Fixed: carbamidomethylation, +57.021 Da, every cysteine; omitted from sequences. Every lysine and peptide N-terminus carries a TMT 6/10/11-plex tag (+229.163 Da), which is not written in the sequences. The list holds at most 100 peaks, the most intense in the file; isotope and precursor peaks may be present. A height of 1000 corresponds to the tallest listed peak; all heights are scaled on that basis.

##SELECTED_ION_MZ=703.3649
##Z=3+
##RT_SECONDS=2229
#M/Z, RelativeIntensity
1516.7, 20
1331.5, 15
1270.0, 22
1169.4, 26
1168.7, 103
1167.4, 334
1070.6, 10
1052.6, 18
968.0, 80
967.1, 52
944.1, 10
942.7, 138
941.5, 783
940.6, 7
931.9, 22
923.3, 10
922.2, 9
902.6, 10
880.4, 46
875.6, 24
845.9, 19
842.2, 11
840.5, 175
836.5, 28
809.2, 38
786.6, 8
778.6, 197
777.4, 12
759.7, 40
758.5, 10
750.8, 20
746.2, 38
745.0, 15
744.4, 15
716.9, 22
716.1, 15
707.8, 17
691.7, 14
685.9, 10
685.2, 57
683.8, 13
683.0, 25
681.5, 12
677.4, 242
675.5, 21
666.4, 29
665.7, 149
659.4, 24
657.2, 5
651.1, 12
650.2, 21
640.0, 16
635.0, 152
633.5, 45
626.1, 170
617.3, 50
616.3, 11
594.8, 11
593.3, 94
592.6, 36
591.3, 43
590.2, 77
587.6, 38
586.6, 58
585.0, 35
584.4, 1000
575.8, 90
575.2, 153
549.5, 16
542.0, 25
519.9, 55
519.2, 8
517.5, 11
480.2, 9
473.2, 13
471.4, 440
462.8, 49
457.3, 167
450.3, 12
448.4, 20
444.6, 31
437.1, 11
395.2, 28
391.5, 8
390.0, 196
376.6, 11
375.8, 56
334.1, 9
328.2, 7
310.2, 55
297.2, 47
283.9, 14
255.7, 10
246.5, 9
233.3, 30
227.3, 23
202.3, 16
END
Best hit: HLIGQYPETYSACIAR
ID confidence: 0.99
Competing matches: none close
Modifications: only the fixed ones; Chemical formula: C91[13C]4H147N24[15N]O27S; Calculated mass: 2107.0723 Da; Mass error: +0.2 ppm; Explained intensity: 65%; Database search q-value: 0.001; Species: Mus musculus; Observed mass: 2107.073 Da; Termini: one end was not made by the enzyme
Explained peaks:
y5 590.2
y6 677.4
y7 840.5
y10 1167.4
y11^2 665.7
b3 593.3
b3^2 297.2
b4 650.2
b5 778.6
b5^2 390.0
b7^2 519.9
b9^2 635.0
b13^2 875.6
b14^2 931.9
y6-18 659.4
b9-18^2 626.1
b11-18^2 750.8
y8^2 or b6^2 471.4
y10^2 or b8^2 584.4
y8 or b6 941.5

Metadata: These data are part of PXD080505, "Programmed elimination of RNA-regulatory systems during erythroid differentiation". Species in the dataset: Homo sapiens and Mus musculus. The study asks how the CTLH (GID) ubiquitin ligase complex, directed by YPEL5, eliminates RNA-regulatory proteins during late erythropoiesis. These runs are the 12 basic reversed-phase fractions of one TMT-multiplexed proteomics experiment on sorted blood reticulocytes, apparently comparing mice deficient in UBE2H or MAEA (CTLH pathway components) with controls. The sample: material: sorted blood reticulocytes; method: TMT multiplexed, SPS-MS3 with FAIMS; fraction: BPRP fraction 09. Protein cleavage by trypsin. How were the ions fragmented? By CID. Fragments were measured at unit resolution, so match them within 0.5 m/z.